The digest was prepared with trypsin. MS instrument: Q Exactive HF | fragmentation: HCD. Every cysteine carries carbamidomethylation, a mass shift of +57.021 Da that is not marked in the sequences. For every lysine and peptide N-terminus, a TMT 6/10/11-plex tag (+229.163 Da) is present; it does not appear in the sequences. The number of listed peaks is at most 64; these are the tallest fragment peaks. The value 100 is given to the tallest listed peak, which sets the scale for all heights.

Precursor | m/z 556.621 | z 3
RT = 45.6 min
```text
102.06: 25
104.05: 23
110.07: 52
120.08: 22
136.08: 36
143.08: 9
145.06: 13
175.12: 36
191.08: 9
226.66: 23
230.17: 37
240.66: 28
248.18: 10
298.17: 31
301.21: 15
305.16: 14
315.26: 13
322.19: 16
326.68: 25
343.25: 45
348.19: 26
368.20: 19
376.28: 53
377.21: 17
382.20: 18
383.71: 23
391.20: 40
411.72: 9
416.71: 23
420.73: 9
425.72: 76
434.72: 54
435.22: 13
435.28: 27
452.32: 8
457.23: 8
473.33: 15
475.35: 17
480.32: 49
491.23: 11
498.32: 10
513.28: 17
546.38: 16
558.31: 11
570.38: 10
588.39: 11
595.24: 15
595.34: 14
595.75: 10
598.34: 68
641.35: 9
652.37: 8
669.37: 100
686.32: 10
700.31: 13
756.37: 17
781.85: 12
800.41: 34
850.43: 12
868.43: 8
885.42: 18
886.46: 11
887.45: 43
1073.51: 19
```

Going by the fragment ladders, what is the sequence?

Precursor (3+) at m/z 556.621: neutral mass 1666.841 Da.

The y series is read from the C-terminus and starts from water plus a proton (19.018):
y1 175.12: +156.10 = R
y2 322.19: +147.07 = F
y4 598.34: +276.15 = a gap consistent with L/I + Y
y5 669.37: +71.03 = A
y6 800.41: +131.04 = M
y7 887.45: +87.04 = S
y? 1073.51: +186.06 = a gap consistent with W, or A + D, or E + G
MH+ - last y ion: 594.34 = an open gap

With a proton (1.007) as the starting point, the b ladder from the N-terminus reads:
b1 343.25: +342.24 = L/I with the terminal +229.16
b2 480.32: +137.07 = H
b3 595.34: +115.02 = maybe D
b4 652.37: +57.03 = G

The complement of y 887.45 lies 129.04 from b 652.37: E

Reading, N- to C-terminus: LH<115.02>GESMA<276.15>FR (unresolved stretches are given as masses). L stands for leucine or isoleucine, which have the same mass.

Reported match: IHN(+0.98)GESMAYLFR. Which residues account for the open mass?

115.02: N(+0.98), 115.027 by calculation
276.15: YL, 276.147 by calculation
The whole peptide comes to 1666.834 Da, against 1666.841 measured.

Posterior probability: 99%
Annotated peaks: y1 +R = 175.12; y2 +F = 322.19; y4 +YL = 598.34; y5 +A = 669.37; y6 +M = 800.41; y7 +S = 887.45; y9 +GE = 1073.51; b1 +I = 343.25; b2 +H = 480.32; b2++ = 240.66; b3 +N(+0.98) = 595.34; b3++ = 298.17; b4 +G = 652.37; b4++ = 326.68; b5++ +E = 391.20; b6++ +S = 434.72; y2-NH3 = 305.16; y7-H2O++ = 435.22; b5-H2O++ = 382.20; b6-H2O = 850.43; b6-H2O++ = 425.72; b7-H2O++ = 491.23; a1 = 315.26; a2 = 452.32; Imm-E = 102.06; Imm-M = 104.05; Imm-H = 110.07; Imm-F = 120.08; Imm-Y = 136.08; whole tag = 230.17